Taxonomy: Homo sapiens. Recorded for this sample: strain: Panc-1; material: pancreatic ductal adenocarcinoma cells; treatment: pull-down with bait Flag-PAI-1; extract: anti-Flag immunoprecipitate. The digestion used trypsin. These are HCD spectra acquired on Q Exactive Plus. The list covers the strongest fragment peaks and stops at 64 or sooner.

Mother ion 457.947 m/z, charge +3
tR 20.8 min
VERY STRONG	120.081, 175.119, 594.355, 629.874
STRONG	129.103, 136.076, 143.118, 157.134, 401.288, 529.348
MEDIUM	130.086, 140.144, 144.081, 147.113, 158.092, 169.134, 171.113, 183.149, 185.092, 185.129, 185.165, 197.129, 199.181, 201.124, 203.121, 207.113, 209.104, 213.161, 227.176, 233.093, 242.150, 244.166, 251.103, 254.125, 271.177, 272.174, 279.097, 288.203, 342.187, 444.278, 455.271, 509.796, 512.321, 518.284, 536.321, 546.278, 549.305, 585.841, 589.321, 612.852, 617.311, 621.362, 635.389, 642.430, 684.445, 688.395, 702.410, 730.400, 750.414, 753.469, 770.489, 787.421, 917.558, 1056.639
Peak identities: 175.119: y1 +R, 288.203: y2 +L, 401.288: y3 +L, 529.348: y4 +Q, 642.430: y5 +L, 770.489: y6 +Q, 917.558: y7 +F, 594.355: y9^2+ +NR, 629.874: y10^2+ +A, 185.129: b2 +LA, 455.271: b4 +NR, 730.400: b6 +FQ, 158.092: y1-NH3, 512.321: y4-NH3, 753.469: y6-NH3, 1056.639: y8-NH3, 585.841: y9-NH3^2+, 621.362: y10-NH3^2+, 157.134: a2, 271.177: a3, 702.410: a6, 199.181: internal LL-CO, 227.176: internal LL, 242.150: internal QL, 342.187: internal ANR, 546.278: internal NRFQ, 120.081: immonium F
Suggested sequence: LANRFQLQLLR - 0.99
PTMs: none | Elemental formula: C62H106N20O15 | Calculated monoisotopic mass: 1370.8147 Da | Explained intensity: 61% | Backbone bonds with an ion: 9 of 10 | Protein: Rabankyrin-5 (ANKFY1, Q9P2R3)